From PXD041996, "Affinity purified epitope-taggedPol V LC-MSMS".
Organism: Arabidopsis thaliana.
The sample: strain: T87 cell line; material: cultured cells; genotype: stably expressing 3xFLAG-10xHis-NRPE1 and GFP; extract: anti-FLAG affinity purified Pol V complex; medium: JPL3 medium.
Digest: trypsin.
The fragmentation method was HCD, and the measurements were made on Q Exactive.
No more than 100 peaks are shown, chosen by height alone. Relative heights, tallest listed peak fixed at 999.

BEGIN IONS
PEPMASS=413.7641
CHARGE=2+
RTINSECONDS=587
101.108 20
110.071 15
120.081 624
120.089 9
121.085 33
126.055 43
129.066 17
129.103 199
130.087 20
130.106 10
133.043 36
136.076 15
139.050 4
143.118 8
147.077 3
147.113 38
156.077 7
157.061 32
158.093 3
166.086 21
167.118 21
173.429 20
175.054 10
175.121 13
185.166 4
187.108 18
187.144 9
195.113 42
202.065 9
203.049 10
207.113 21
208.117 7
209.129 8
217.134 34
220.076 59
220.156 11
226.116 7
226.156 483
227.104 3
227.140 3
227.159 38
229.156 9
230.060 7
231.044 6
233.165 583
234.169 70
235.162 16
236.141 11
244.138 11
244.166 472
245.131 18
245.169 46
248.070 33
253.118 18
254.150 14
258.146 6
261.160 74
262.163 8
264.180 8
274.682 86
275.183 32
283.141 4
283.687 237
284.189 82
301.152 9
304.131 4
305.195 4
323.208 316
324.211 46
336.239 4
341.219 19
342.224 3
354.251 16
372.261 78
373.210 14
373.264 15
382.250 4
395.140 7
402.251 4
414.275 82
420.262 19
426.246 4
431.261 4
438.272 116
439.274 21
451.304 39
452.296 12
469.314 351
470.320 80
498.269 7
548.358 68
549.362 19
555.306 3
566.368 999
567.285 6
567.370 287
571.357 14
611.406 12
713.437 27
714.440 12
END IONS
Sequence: IFPPKPK, secure, 99%
Mods: none; Elemental formula: C42H67N9O8; Theoretical neutral mass: 825.5113 Da; Cleavages seen: 6 of 6; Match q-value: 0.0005; Cleavage: one end was not made by the enzyme; Residues whose order the peaks leave open: none
Peaks accounted for: 566.37 [y5]; 120.08 [imm(F)]; 233.17 [a2]; 226.16 [y2-H2O]; 244.17 [y2]; 469.31 [y4]; 323.21 [internal PPK]; 567.37 [y5 isotope]; 283.69 [y5^2+]; 129.10 [y1-H2O]; 284.19 [y5^2+ isotope]; 470.32 [y4 isotope]; 372.26 [y3]; 261.16 [b2]; 234.17 [a2 isotope]; 324.21 [internal PPK isotope]; 245.17 [y2 isotope]; 195.11 [internal PP]; 451.30 [y4-H2O]; 227.16 [y2-H2O isotope]; 147.11 [y1]; 217.13 [internal FP-CO]; 121.09 [imm(F) isotope]; 713.44 [y6]; 167.12 [internal PP-CO]; 130.09 [y1-NH3]; 101.11 [imm(K)]; 420.26 [internal PPKP]; 245.13 [internal FP]; 235.16 [y4^2+]; 354.25 [y3-H2O]; 373.26 [y3 isotope]; 714.44 [y6 isotope]; 130.11 [y1-H2O isotope]; 262.16 [b2 isotope]; 227.14 [y2-NH3]